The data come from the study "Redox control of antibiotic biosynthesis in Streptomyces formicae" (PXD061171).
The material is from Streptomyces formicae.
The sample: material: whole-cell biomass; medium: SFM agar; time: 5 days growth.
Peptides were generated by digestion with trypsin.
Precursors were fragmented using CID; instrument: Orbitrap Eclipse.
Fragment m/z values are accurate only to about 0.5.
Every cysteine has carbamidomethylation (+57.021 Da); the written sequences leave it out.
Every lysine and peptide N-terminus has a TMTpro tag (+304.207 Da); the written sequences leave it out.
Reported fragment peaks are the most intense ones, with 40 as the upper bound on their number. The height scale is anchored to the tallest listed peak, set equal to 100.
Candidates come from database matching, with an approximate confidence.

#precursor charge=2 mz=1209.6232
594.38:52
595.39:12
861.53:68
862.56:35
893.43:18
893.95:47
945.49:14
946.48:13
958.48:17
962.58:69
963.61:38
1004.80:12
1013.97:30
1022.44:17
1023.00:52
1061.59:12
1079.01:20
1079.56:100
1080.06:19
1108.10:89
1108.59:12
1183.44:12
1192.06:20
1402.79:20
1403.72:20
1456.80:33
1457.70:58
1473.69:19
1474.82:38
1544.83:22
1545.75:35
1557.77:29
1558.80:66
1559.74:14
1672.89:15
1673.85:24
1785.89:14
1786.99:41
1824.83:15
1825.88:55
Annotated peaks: [(594.38, "b(3)"), (595.39, "b(3) iso1"), (861.53, "b(6)"), (862.56, "b(6) iso1"), (945.49, "y(8)"), (962.58, "b(7)"), (963.61, "b(7) iso1"), (1402.79, "b(11)"), (1403.72, "b(11) iso1"), (1456.80, "y(13)"), (1473.69, "b(12)"), (1544.83, "b(13)"), (1557.77, "y(14)"), (1672.89, "b(14)"), (1785.89, "b(15)"), (1824.83, "y(17)")]
Peptide: STTPGITPEDVAAQIEELGW [probable]
Modifications: only the fixed ones; Molecular formula: C101[13C]7H169N23[15N]2O37; Explained intensity: 37%; Bonds covered: 8 of 19; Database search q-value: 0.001; From protein: non-specific serine/threonine protein kinase (KY5_2389c, A0A291Q7F2); Residues: 827-846; Precursor neutral mass: 2417.232 Da; Termini: one end was not made by the enzyme; Stretches of unproven order: S1-T3, P4-I6, P8-V11, E16-W20